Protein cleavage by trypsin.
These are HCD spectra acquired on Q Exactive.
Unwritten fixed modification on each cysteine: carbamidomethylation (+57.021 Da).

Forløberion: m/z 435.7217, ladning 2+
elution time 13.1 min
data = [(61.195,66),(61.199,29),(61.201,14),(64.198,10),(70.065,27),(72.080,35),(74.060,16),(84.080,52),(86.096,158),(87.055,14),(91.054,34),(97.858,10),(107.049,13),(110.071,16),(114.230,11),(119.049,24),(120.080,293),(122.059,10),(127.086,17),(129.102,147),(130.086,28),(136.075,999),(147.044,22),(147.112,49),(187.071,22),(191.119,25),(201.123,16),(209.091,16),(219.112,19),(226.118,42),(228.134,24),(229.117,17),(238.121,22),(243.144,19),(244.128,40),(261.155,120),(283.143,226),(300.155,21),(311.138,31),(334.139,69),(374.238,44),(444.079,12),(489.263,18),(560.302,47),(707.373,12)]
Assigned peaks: y1 at 147.11; y2 at 261.16; y3 at 374.24; y4 at 489.26; y5 at 560.30; y6 at 707.37; b2 at 311.14; y1-H2O at 129.10; y1-NH3 at 130.09; y2-H2O at 243.14; y2-NH3 at 244.13; a2 at 283.14; internal AD at 187.07; internal FA-CO at 191.12; internal DL-CO at 201.12; internal FA at 219.11; internal LN at 228.13; internal DL at 229.12; internal ADL at 300.16; internal FAD at 334.14; Imm-K-NH3 at 84.08; Imm-L/I at 86.10; Imm-N at 87.06; Imm-F at 120.08; Imm-Y at 136.08
Candidates: {"YFADLNK": "almost certain"}
Monoisotopic mass: 869.4283 Da; Precursor error: +0.6 ppm; Intensity explained: 85%; Bonds covered: 6 of 6; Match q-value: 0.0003; Neutral mass: 869.429 Da; Order not shown by the fragments: none